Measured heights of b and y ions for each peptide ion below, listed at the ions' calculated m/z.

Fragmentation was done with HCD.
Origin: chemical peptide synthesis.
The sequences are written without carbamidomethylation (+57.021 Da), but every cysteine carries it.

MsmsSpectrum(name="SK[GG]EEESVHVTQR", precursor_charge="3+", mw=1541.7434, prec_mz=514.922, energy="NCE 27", msms=[(175.119, 20, "y1"), (303.178, 20, "y2"), (320.680, 220, "y5^2"), (330.177, 120, "b2"), (370.214, 30, "y6^2"), (404.225, 140, "y3"), (413.730, 90, "y7^2"), (459.220, 60, "b3"), (478.251, 110, "y8^2"), (503.294, 190, "y4"), (520.736, 110, "b8^2"), (542.773, 170, "y9^2"), (570.270, 40, "b9^2"), (588.262, 10, "b4"), (607.294, 999, "y10^2"), (640.353, 180, "y5"), (717.305, 30, "b5"), (728.363, 20, "y11^2"), (739.421, 30, "y6"), (804.337, 40, "b6"), (826.453, 30, "y7"), (903.405, 60, "b7"), (955.496, 30, "y8")])

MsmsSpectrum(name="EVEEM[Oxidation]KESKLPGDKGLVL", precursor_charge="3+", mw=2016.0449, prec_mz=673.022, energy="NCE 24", msms=[(132.102, 150, "y1"), (229.118, 160, "b2"), (231.170, 130, "y2"), (358.161, 40, "b3"), (399.740, 539, "y8^2"), (456.282, 100, "y9^2"), (520.329, 10, "y10^2"), (529.371, 30, "y5"), (553.755, 120, "b9^2"), (563.845, 70, "y11^2"), (610.297, 500, "b10^2"), (628.366, 20, "y12^2"), (644.398, 10, "y6"), (658.824, 30, "b11^2"), (692.414, 30, "y13^2"), (701.419, 60, "y7"), (744.848, 30, "b13^2"), (765.932, 50, "y14^2"), (798.472, 999, "y8"), (808.895, 30, "b14^2"), (830.453, 70, "y15^2"), (837.406, 20, "b15^2"), (891.376, 40, "b7"), (893.948, 90, "b16^2"), (894.974, 240, "y16^2"), (911.556, 90, "y9"), (943.482, 110, "b17^2"), (978.408, 20, "b8"), (1106.503, 50, "b9"), (1219.588, 70, "b10")])

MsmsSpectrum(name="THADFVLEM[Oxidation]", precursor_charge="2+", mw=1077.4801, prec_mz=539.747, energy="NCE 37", msms=[(166.053, 999, "y1"), (239.114, 440, "b2"), (295.096, 130, "y2"), (310.151, 210, "b3"), (408.180, 50, "y3"), (425.178, 350, "b4"), (457.224, 20, "b8^2"), (572.246, 490, "b5"), (654.317, 30, "y5"), (671.315, 410, "b6"), (784.399, 70, "b7"), (913.441, 20, "b8")])

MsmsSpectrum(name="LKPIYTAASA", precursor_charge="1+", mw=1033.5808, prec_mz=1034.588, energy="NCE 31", msms=[(177.087, 105, "y2"), (242.186, 329, "b2"), (339.239, 315, "b3"), (420.209, 131, "y5"), (452.323, 92, "b4"), (583.272, 223, "y6"), (615.386, 145, "b5"), (716.434, 158, "b6"), (787.471, 473, "b7"), (793.409, 999, "y8"), (858.508, 394, "b8"), (921.504, 171, "y9"), (945.540, 408, "b9")])